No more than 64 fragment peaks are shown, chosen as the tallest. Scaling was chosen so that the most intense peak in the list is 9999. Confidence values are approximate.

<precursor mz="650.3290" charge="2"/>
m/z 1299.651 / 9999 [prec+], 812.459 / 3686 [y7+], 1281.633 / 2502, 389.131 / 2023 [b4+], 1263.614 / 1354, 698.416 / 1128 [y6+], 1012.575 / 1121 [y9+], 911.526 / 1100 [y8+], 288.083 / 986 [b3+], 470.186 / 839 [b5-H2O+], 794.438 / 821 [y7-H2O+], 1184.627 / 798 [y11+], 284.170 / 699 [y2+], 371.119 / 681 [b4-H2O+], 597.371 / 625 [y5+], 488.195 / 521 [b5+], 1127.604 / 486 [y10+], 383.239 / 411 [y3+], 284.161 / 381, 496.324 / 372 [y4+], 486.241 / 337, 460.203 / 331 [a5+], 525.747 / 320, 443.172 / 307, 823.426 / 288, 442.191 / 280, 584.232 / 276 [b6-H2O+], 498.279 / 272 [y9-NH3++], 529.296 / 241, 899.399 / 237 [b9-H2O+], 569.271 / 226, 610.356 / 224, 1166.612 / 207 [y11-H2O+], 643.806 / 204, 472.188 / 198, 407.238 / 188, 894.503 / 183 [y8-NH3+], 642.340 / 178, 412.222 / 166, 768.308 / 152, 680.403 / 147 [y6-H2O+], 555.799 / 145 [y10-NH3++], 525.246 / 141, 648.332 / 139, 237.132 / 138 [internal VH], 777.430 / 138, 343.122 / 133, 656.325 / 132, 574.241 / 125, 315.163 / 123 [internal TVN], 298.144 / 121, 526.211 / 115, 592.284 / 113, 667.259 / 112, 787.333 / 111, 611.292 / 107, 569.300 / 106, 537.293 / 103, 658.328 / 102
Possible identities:
  DGDTVNTTLVHK - 0.99
Chemical formula: C54H90N16O21
Calculated monoisotopic mass: 1298.6466 Da
Precursor error: -2.5 ppm
Backbone bonds with an ion: 10 of 11
From protein: Protein MSO1 (MSO1, P53604)
Residues: 40-51
Protein's organism: Saccharomyces cerevisiae
Measured neutral mass: 1298.643 Da

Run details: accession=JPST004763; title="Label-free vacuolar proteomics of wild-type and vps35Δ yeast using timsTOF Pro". organism=Saccharomyces cerevisiae. Sample conditions: strain: BY4741; material: isolated vacuoles; genotype: vps35 deletion; time: stationary phase. The protease here was trypsin. Instrument for these spectra: timsTOF Pro.